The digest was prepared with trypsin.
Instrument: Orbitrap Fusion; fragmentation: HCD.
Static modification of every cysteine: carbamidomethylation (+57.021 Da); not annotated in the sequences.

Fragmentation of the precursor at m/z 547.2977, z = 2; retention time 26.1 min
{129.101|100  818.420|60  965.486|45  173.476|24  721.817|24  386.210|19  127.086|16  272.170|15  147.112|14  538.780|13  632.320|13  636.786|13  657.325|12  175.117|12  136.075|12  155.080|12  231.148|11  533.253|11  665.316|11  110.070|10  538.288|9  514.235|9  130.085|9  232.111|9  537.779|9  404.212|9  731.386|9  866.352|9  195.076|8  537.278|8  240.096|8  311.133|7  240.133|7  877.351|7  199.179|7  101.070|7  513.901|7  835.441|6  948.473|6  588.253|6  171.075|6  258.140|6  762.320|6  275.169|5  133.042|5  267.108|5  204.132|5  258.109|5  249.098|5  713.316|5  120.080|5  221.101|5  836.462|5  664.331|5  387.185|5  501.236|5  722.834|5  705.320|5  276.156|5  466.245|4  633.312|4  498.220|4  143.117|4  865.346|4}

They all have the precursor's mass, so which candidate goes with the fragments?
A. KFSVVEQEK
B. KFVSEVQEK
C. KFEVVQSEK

(A)

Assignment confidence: 0.99
Peak identities: immonium Q at 101.070 | immonium F at 120.080 | y1-H2O at 129.101 | y1-NH3 at 130.085 | y1 at 147.112 | y2-H2O at 258.140 | y2 at 276.156 | y3-NH3 at 387.185 | y3 at 404.212 | y4 at 533.253 | precursor-H2O 2+ at 538.288 | precursor-NH3 2+ at 538.780 | y5 at 632.320 | y6 at 731.386 | y7 at 818.420 | y8 at 965.486